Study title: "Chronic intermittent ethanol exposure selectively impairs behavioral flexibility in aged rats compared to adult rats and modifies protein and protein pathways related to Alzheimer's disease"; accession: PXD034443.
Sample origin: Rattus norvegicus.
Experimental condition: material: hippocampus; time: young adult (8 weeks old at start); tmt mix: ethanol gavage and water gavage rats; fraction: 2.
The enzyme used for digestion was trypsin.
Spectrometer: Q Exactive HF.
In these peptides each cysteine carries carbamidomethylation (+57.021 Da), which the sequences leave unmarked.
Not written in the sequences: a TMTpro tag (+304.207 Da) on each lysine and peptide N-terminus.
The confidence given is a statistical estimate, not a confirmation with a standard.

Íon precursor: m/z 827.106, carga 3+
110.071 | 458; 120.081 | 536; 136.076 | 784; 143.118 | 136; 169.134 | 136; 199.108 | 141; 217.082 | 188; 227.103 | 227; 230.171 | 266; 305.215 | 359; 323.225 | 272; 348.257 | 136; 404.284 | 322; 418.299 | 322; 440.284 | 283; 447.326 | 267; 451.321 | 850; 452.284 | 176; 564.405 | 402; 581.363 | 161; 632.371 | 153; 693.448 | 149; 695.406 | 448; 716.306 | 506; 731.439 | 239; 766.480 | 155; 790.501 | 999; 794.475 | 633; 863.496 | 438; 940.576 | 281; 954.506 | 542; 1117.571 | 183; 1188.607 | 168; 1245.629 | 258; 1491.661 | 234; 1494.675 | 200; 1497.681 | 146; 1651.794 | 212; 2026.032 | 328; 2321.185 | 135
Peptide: LYGGVCYAGIDTDPELK
Reliability: 99%
Other possibilities: none
Mods: only the fixed ones | Bonds covered: 12 of 16 | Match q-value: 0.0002 | Precursor neutral mass: 2478.296 Da
Labelled peaks: y1 451.32, y2 564.41, y3 693.45, y4 790.50, b1 418.30, b2 581.36, b4 695.41, b5 794.48, b6 954.51, b7 1117.57, b8 1188.61, b9 1245.63, a5 766.48, int(PE-CO) 199.11, int(DT) 217.08, int(PE) 227.10, immonium Y 136.08, whole tag 305.22